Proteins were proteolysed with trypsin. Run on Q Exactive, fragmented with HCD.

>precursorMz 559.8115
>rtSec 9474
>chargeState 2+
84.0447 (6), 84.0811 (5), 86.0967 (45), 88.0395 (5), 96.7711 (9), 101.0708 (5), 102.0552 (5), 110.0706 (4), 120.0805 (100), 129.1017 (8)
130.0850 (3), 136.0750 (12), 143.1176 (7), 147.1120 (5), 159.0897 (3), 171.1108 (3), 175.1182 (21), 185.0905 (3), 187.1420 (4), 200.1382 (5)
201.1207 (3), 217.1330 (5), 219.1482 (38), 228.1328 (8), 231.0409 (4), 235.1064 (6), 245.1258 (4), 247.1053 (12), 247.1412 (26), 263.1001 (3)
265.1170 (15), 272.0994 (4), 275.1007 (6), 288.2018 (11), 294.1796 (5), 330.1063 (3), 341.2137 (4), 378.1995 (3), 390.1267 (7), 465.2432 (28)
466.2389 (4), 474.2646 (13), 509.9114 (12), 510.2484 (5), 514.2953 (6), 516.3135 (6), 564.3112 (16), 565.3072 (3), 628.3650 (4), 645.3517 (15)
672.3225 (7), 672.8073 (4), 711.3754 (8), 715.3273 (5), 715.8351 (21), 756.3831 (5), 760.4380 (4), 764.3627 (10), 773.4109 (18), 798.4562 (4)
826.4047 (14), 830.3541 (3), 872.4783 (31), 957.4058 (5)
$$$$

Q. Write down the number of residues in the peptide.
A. Number of residues: 9.

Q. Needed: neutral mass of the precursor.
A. By the relation M = (m/z − 1.00728) × 2, M is 1117.608 Da.

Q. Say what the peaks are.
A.
* 175.1182 = y1 +R
* 516.3135 = y4 +LVE
* 645.3517 = y5 +E
* 773.4109 = y6 +Q
* 872.4783 = y7 +V
* 247.1412 = b2 +FV
* 474.2646 = b4 +VQ
* 756.3831 = y6-NH3
* 378.1995 = y6-H2O²⁺
* 219.1482 = a2
* 200.1382 = int VQ-CO
* 228.1328 = int VQ
* 84.0447 = Imm-E-H2O
* 86.0967 = Imm-L/I
* 101.0708 = Imm-Q
* 102.0552 = Imm-E
* 120.0805 = Imm-F

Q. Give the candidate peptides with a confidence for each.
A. FVVQELVER
Match probability: 99%

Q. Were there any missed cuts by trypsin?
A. Zero.

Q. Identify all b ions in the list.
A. b2 and b4.